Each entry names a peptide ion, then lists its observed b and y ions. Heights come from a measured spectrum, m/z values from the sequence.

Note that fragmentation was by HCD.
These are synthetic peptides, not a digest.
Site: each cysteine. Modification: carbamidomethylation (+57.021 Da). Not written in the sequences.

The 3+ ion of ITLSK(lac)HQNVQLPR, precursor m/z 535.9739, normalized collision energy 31
215.139 ... 1000 = b2
175.119 ... 514 = y1
547.304 ... 291 = b9²⁺
746.915 ... 184 = y12²⁺
639.849 ... 175 = y10²⁺
696.391 ... 139 = y11²⁺
726.426 ... 102 = y6
272.172 ... 99 = y2
385.256 ... 91 = y3
496.275 ... 87 = y8²⁺
513.314 ... 72 = y4
991.543 ... 61 = y8
854.484 ... 50 = y7
612.383 ... 40 = y5
596.333 ... 40 = y9²⁺
1221.659 ... 8 = b10
257.161 ... 6 = y4²⁺
1278.691 ... 5 = y10
1191.659 ... 2 = y9

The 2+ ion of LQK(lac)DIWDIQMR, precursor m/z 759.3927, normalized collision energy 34
1276.635 ... 1000 = y9
848.408 ... 986 = y6
1076.519 ... 869 = y8
547.302 ... 663 = y4
961.492 ... 584 = y7
662.329 ... 469 = y5
242.150 ... 466 = b2
175.119 ... 257 = y1
434.218 ... 237 = y3
442.266 ... 198 = b3
557.293 ... 161 = b4
306.159 ... 121 = y2
670.377 ... 30 = b5
971.483 ... 25 = b7
1404.694 ... 14 = y10
856.456 ... 7 = b6
638.821 ... 7 = y9²⁺

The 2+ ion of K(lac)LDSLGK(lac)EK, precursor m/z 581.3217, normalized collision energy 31
733.409 ... 1000 = y6
961.520 ... 918 = y8
533.293 ... 839 = y4
147.113 ... 703 = y1
429.234 ... 583 = b3
629.350 ... 219 = b5
276.155 ... 106 = y2
314.207 ... 77 = b2
1015.531 ... 66 = b8
516.266 ... 51 = b4
646.377 ... 41 = y5
686.372 ... 32 = b6
476.271 ... 20 = y3
367.208 ... 14 = y6²⁺
886.488 ... 12 = b7
443.748 ... 6 = b7²⁺
481.264 ... 3 = y8²⁺

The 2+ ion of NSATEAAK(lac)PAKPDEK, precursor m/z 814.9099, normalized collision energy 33
784.420 ... 1000 = y7
488.235 ... 562 = y4
202.082 ... 329 = b2
1126.610 ... 285 = y10
1055.573 ... 255 = y9
984.536 ... 217 = y8
1255.653 ... 208 = y11
273.119 ... 201 = b3
276.155 ... 185 = y2
1356.701 ... 170 = y12
616.330 ... 120 = y5
374.167 ... 92 = b4
1353.664 ... 80 = b13
645.284 ... 76 = b7
678.854 ... 64 = y12²⁺
574.247 ... 62 = b6
845.400 ... 56 = b8
147.113 ... 56 = y1
714.372 ... 48 = y13²⁺
1427.738 ... 46 = y13
687.367 ... 39 = y6
503.210 ... 34 = b5
391.182 ... 28 = y3
563.809 ... 25 = y10²⁺
1013.490 ... 22 = b10
757.888 ... 20 = y14²⁺

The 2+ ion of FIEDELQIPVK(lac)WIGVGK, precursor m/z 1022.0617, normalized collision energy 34
1055.625 ... 1000 = y9
360.224 ... 435 = y4
261.160 ... 402 = b2
659.388 ... 335 = y6
204.134 ... 301 = y2
473.308 ... 297 = y5
634.272 ... 257 = b5
859.504 ... 219 = y7
1168.709 ... 182 = y10
505.229 ... 159 = b4
147.113 ... 121 = y1
875.415 ... 108 = b7
303.203 ... 91 = y3
390.202 ... 90 = b3
1296.767 ... 88 = y11
747.356 ... 62 = b6

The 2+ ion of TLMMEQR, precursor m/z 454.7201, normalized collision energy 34
175.119 ... 1000 = y1
215.139 ... 410 = b2
346.180 ... 39 = b3
303.178 ... 35 = y2
432.220 ... 20 = y3

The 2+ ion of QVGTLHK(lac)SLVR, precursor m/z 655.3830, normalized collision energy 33
811.478 ... 1000 = y6
1082.632 ... 825 = y9
924.562 ... 559 = y7
228.134 ... 412 = b2
285.156 ... 328 = b3
1025.610 ... 283 = y8
541.819 ... 282 = y9²⁺
386.203 ... 239 = b4
175.119 ... 168 = y1
462.785 ... 146 = y7²⁺
513.309 ... 116 = y8²⁺
406.243 ... 105 = y6²⁺
499.287 ... 47 = b5

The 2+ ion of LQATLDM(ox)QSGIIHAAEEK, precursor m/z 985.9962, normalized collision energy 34
242.150 ... 1000 = b2
684.331 ... 742 = y6
313.187 ... 465 = b3
547.272 ... 403 = y5
147.113 ... 400 = y1
797.415 ... 387 = y7
1054.553 ... 383 = y10
1444.674 ... 321 = y13
476.235 ... 304 = y4
967.521 ... 237 = y9
414.235 ... 194 = b4
1329.647 ... 139 = y12
405.198 ... 105 = y3

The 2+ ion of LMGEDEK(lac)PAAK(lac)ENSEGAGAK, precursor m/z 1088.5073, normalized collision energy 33
1301.633 ... 1000 = y13
1133.543 ... 186 = y11
862.390 ... 181 = y9
1062.506 ... 167 = y10
619.305 ... 156 = y7
403.230 ... 150 = y5
733.348 ... 109 = y8
245.132 ... 95 = b2
1204.580 ... 86 = y12
1501.749 ... 81 = y14
275.171 ... 73 = y3

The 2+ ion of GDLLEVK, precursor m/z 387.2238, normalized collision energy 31
488.308 ... 1000 = y4
246.181 ... 587 = y2
601.392 ... 584 = y5
147.113 ... 575 = y1
173.056 ... 351 = b2
375.224 ... 349 = y3
286.140 ... 171 = b3
301.200 ... 98 = y5²⁺
399.224 ... 42 = b4
528.266 ... 37 = b5
627.335 ... 29 = b6

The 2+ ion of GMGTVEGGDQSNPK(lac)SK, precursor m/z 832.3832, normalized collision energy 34
1089.517 ... 1000 = y10
246.091 ... 590 = b3
575.249 ... 476 = b6
347.138 ... 389 = b4
147.113 ... 245 = y1
1317.628 ... 160 = y12
1418.676 ... 65 = y13
659.318 ... 28 = y12²⁺
234.145 ... 15 = y2